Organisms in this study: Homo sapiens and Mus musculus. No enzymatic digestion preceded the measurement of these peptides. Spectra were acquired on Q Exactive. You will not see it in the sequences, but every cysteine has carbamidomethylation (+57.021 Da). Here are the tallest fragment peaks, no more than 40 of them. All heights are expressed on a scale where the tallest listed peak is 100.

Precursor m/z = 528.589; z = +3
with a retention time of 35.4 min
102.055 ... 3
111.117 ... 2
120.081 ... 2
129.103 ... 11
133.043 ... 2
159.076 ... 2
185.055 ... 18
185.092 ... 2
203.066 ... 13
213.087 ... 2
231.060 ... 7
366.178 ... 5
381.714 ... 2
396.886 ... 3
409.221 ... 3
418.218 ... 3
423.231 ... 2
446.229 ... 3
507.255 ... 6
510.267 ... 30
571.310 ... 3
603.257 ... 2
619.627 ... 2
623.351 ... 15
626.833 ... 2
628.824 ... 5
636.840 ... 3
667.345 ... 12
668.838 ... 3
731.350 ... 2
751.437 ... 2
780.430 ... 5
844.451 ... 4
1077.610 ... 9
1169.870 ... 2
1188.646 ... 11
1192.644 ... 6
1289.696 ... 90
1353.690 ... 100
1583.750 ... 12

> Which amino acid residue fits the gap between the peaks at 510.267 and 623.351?
The gap is 113.084, which matches leucine or isoleucine (L/I), residue mass 113.084.

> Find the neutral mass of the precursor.
Result 1582.745 Da; calc: (m/z − 1.00728) × 3.

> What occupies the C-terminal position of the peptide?
Threonine (T)

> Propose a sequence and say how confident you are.
#1 DDPDRSM(+15.99)KLSFRT - secure, 99%

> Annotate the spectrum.
102.06: y1-H2O; 120.08: F immonium; 185.09: internal DP-CO; 203.07: a2; 213.09: internal DP; 231.06: b2; 423.23: y3; 507.26: precursor-CH4SO+++; 510.27: y4; 571.31: y9++; 603.26: internal PDRSM(+15.99); 623.35: y5; 628.82: y10++; 668.84: y11-NH3++; 731.35: internal PDRSM(+15.99)K; 751.44: y6; 1077.61: y9-CH4SO; 1192.64: y10-CH4SO; 1289.70: y11-CH4SO; 1353.69: y11; 1583.75: precursor

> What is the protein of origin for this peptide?
Chromogranin-A (Chga, P26339, Mus musculus), residues 378 to 390.